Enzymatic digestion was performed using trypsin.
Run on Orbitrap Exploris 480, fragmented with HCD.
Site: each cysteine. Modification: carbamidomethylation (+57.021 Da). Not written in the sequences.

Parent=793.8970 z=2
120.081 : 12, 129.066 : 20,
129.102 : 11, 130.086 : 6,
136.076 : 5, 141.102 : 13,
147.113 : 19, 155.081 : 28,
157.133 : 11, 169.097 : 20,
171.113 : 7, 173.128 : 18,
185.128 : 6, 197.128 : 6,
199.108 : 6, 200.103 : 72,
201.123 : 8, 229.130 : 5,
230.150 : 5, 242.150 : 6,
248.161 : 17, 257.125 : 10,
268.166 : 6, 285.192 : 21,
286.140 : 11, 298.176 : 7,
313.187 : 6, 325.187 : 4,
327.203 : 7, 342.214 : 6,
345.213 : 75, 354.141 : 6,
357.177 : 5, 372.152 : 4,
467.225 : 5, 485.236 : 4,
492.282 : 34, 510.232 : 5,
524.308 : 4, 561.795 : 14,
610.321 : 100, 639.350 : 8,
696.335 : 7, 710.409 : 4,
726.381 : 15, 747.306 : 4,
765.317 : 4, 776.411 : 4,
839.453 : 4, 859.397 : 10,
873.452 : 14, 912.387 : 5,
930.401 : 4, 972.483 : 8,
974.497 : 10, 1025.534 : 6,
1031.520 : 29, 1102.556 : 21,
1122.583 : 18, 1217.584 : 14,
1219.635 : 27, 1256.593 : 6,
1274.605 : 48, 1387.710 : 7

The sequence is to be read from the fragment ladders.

Since the precursor at m/z 793.8970 has charge 2+, its neutral mass is 1585.779 Da.

Start at 19.018 (water plus a proton) and follow the y series from the C-terminus:
y1 147.113: +128.095 = K
y2 248.161: +101.048 = T
y3 345.213: +97.052 = P
y4 492.282: +147.069 = F
y5 639.350: +147.068 = F
y6 726.381: +87.031 = S
y7 873.452: +147.071 = F
y8 974.497: +101.045 = T
y9 1031.520: +57.023 = G
y10 1102.556: +71.036 = A
y11 1217.584: +115.028 = D
y12 1274.605: +57.021 = G
MH+ - last y ion: 312.18 = a gap, left open

From a start of one proton (1.007), the b ions read from the N-terminal end:
b ion 129.066: +128.059 = tentatively Q, or A + G, order unknown
b ion 200.103: +71.037 = A
b ion 313.187: +113.084 = L/I
b ion 485.236: +172.049 = tentatively D + G, order unknown

Putting the steps together: [gap 128.059]ALGDAGTFSFFPTK. This is not a full sequence. L = Leu or Ile.

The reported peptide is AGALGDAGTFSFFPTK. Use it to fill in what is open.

128.059 = AG (calculated 128.059)
Peptide mass: 1585.778 Da (calculated).

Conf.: firm, 99%
Identified fragments: F immonium = 120.08, b2 = 129.07, y1-H2O = 129.10, y1-NH3 = 130.09, y1 = 147.11, int AL-CO = 157.13, int LG = 171.11, int AL = 185.13, int PT = 199.11, b3 = 200.10, y2-H2O = 230.15, int GAL = 242.15, y2 = 248.16, a4 = 285.19, int LGD = 286.14, b4 = 313.19, y3-H2O = 327.20, y3 = 345.21, int ALGD = 357.18, b6-H2O = 467.23, b6 = 485.24, y4 = 492.28, y5 = 639.35, b9-H2O = 696.34, y6 = 726.38, y7 = 873.45, y8 = 974.50, y9 = 1031.52, y10 = 1102.56, y11 = 1217.58, y12-H2O = 1256.59, y12 = 1274.61